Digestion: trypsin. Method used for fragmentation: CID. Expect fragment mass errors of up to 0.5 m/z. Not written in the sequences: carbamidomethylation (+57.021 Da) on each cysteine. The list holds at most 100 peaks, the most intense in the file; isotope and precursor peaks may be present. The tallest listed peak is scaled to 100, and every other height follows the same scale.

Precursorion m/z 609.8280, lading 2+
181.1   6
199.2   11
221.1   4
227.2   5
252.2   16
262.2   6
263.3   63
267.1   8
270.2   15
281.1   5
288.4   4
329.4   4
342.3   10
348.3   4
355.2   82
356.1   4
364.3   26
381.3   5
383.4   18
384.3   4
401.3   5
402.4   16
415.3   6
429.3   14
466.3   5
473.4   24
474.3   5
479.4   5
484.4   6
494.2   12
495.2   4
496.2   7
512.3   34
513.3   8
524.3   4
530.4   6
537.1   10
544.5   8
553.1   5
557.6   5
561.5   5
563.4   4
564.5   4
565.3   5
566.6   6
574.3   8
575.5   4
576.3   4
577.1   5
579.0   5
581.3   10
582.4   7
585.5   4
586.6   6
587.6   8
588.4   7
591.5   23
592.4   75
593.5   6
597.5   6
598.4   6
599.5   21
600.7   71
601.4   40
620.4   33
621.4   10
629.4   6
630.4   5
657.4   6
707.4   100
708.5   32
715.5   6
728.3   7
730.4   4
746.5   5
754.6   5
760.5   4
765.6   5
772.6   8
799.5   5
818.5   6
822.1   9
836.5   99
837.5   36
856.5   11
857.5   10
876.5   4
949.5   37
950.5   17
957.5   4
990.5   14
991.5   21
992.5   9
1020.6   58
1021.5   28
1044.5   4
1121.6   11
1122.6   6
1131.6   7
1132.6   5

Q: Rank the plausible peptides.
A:
1) PTALESFANLR [near certain]

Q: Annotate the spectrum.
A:
  181.1 b2-H2O
  199.2 b2
  252.2 b3-H2O
  270.2 b3
  288.4 y2
  383.4 b4
  402.4 y3
  473.4 y4
  474.3 y4 isotope
  484.4 a5
  512.3 b5
  513.3 b5 isotope
  581.3 b6-H2O
  600.7 prec-H2O^2+
  620.4 y5
  621.4 y5 isotope
  707.4 y6
  708.5 y6 isotope
  728.3 b7-H2O
  746.5 b7
  799.5 b8-H2O
  818.5 y7-H2O
  836.5 y7
  837.5 y7 isotope
  949.5 y8
  950.5 y8 isotope
  1020.6 y9
  1021.5 y9 isotope
  1044.5 b10
  1121.6 y10
  1122.6 y10 isotope

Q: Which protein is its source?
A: NADH dehydrogenase [ubiquinone] 1 alpha subcomplex subunit 12 (CGI_10012715, K1QUC2), residues 23 to 33; number of other genes with the same peptide: 2.

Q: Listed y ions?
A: y2, y3, y4, y5, y6, y7, y8, y9 and y10.